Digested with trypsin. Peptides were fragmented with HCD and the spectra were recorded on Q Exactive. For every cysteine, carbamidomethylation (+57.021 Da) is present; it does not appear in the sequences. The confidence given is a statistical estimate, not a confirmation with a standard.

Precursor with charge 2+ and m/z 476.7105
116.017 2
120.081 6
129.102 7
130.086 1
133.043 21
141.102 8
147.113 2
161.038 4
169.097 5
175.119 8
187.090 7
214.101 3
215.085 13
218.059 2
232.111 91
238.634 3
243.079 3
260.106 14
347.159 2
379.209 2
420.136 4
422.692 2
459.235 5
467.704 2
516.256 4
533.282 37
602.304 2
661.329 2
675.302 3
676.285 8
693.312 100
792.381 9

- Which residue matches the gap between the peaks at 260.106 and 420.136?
  The residue mass of cysteine (C) with carbamidomethylation is 160.031, which matches the gap of 160.030.

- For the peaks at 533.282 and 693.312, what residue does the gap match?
  The interval measures 160.030 and matches cysteine (C) with carbamidomethylation, residue mass 160.031.

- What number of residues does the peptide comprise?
  It contains 8 residues.

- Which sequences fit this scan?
  CVCGPGFR
Certainty: high

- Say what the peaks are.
  immonium F 120.081
a1 133.043
y1 175.119
internal CG 218.059
a2 232.111
y4^2 238.634
b2 260.106
y6^2 347.159
y3 379.209
b3 420.136
y4-NH3 459.235
precursor-H2O^2 467.704
y5-NH3 516.256
y5 533.282
y6-NH3 676.285
y6 693.312
y7 792.381

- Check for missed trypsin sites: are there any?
  No missed sites.

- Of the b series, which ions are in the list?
  b2 and b3.